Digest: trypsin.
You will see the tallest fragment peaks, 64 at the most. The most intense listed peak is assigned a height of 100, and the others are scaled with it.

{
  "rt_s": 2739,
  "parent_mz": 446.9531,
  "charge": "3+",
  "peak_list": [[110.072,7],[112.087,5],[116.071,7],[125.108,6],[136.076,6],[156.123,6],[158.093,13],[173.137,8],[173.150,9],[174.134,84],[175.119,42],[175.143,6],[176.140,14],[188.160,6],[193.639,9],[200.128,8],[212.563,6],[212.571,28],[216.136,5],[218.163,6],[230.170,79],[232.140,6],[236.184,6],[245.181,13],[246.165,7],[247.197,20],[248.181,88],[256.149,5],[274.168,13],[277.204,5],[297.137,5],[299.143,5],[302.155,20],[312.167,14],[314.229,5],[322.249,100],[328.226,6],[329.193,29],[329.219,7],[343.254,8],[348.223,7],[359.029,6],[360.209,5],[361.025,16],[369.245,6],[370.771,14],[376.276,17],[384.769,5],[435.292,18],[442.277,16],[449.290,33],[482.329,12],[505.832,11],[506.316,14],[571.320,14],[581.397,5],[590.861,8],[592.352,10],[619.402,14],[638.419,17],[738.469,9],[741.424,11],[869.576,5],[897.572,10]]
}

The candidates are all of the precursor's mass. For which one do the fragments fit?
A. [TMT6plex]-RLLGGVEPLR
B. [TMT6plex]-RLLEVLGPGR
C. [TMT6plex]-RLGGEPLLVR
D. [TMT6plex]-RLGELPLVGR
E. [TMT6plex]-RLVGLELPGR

Result: E, [TMT6plex]-RLVGLELPGR.

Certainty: 0.99
Peaks accounted for: 112.087: Imm-R-NH3, 158.093: y1-NH3, 175.119: y1, 193.639: b1++, 230.170: cleaved tag, 232.140: y2, 312.167: y3-NH3, 328.226: b4++, 329.193: y3, 384.769: b5++, 442.277: y4, 449.290: b6++, 482.329: b2-NH3, 505.832: b7++, 571.320: y5, 581.397: b3-NH3, 638.419: b4-NH3, 741.424: y7, 869.576: a6, 897.572: b6